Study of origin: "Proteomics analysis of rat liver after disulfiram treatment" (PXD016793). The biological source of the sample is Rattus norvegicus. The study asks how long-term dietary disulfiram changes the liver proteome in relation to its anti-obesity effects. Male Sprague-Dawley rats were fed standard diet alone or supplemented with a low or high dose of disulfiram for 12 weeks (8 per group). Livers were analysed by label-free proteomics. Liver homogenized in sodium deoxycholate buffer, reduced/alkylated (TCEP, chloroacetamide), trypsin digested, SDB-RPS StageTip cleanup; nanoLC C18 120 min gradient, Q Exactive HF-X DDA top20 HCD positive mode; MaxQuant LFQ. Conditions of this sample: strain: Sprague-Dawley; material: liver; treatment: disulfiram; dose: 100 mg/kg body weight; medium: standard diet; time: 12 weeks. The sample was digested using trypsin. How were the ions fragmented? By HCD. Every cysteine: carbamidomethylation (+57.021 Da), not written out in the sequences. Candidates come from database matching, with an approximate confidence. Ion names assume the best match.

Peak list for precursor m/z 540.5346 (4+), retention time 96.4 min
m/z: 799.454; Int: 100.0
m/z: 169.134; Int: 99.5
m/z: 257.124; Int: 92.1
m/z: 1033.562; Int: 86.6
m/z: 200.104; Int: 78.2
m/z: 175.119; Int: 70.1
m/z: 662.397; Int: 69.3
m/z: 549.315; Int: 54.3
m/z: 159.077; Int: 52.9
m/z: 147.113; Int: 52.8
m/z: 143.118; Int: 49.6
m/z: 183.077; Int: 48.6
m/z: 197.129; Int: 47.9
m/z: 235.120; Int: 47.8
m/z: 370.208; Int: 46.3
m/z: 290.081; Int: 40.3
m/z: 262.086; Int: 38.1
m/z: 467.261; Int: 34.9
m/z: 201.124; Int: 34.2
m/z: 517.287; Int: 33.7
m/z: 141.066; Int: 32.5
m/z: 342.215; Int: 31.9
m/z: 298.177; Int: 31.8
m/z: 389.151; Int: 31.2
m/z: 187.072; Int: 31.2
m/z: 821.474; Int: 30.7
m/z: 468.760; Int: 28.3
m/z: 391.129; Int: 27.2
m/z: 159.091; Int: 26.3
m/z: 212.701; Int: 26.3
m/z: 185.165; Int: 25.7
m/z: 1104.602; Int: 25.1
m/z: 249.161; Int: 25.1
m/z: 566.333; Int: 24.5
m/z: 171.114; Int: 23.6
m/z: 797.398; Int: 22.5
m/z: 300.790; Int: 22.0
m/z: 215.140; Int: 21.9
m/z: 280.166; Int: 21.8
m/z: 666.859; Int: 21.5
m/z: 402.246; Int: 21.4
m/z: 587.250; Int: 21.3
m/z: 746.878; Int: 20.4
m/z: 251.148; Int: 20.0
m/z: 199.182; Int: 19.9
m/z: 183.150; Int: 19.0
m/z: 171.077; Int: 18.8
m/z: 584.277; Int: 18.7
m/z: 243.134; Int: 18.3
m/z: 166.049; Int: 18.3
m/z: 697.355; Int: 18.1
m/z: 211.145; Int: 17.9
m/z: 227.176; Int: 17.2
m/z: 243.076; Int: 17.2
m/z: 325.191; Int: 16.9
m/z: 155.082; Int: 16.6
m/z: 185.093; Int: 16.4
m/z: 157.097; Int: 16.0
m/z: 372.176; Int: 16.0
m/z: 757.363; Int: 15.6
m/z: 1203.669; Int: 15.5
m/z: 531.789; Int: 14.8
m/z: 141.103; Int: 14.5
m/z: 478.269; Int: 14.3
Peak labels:
ion	m/z
y(1)	175.119
y(3)	402.246
y(4)	549.315
y(5)	662.397
y(6)	799.454
y(7)++	468.760
y(8)	1033.562
y(8)++	517.287
y(9)	1104.602
y(10)	1203.669
y(11)++	666.859
y(12)++	746.878
y(13)++	797.398
b(2)	200.104
b(3)	257.124
b(4)	370.208
b(5)	467.261
b(6)	566.333
b(2)-NH3	183.077
a(4)	342.215
int GL-CO	143.118
int PV-CO	169.134
int GL	171.114
int LP-CO	183.150
int PV	197.129
int VT	201.124
int LP	211.145
int PH	235.120
int HL	251.148
int TC	262.086
int PVT-H2O	280.166
int CE	290.081
int PVT	298.177
int PHH	372.176
int CEV	389.151
int TCE	391.129
int PVTCE	587.250
Top hit: AQGLPVTCEVAPHHLFLNR
Match probability: 99%
Close rivals: -
PTMs: only the fixed ones
Monoisotopic mass: 2158.1106 Da
Bond coverage: 16 of 18
Organism: Rattus norvegicus
Measured neutral mass: 2158.109 Da
Order not shown by the fragments: A1-Q2, L17-N18